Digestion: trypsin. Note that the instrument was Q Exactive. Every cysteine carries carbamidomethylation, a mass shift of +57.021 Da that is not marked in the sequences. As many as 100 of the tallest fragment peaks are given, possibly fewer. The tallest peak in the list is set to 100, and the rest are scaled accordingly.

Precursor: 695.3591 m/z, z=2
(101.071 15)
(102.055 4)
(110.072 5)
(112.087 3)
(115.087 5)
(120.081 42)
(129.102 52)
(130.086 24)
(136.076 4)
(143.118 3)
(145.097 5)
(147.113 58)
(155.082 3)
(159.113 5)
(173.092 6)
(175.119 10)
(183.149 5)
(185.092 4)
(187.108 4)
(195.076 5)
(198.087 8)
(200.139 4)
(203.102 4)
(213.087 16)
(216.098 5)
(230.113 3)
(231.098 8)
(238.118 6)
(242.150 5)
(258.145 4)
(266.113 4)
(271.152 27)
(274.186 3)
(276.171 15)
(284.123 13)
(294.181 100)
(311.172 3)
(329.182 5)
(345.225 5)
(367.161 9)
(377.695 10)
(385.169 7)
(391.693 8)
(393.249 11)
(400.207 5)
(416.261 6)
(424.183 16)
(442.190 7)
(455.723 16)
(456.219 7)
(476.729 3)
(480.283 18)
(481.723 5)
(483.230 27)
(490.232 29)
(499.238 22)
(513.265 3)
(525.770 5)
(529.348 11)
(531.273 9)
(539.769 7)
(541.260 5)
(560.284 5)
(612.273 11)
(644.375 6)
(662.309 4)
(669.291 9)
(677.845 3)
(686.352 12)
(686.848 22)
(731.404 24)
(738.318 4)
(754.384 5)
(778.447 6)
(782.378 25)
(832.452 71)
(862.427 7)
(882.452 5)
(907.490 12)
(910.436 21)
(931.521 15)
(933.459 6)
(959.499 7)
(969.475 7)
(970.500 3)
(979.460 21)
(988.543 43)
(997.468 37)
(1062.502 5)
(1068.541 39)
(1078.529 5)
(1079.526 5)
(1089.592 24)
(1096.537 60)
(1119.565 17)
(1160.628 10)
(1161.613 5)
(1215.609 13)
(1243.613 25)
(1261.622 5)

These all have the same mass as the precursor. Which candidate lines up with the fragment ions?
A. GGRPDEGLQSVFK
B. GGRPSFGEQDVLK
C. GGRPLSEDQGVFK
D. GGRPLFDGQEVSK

A (GGRPDEGLQSVFK). In terms of matched b and y ions, the counts are 20 for A, 6 for B, 10 for C and 5 for D.

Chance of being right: 0.99
Fragment ions: [(101.071, "immonium Q"), (102.055, "immonium E"), (112.087, "immonium R-NH3"), (120.081, "immonium F"), (129.102, "y1-H2O"), (130.086, "y1-NH3"), (147.113, "y1"), (159.113, "internal-SV-CO"), (185.092, "internal-PD-CO"), (187.108, "internal-SV"), (198.087, "internal-QS-H2O"), (213.087, "internal-PD"), (216.098, "internal-QS"), (242.150, "internal-LQ"), (271.152, "b3"), (276.171, "y2-H2O"), (294.181, "y2"), (311.172, "internal-LQS-H2O"), (329.182, "internal-LQS"), (391.693, "b8^2"), (393.249, "y3"), (455.723, "b9^2"), (480.283, "y4"), (483.230, "b5"), (490.232, "b10-H2O^2"), (499.238, "b10^2"), (539.769, "b11-H2O^2"), (560.284, "y10^2"), (612.273, "b6"), (669.291, "b7"), (686.352, "precursor-H2O^2"), (686.848, "precursor-NH3^2"), (754.384, "a8"), (778.447, "y7"), (782.378, "b8"), (907.490, "y8"), (910.436, "b9"), (969.475, "a10"), (979.460, "b10-H2O"), (997.468, "b10"), (1068.541, "a11"), (1078.529, "b11-H2O"), (1079.526, "b11-H2O+i"), (1096.537, "b11"), (1119.565, "y10"), (1215.609, "a12"), (1243.613, "b12")]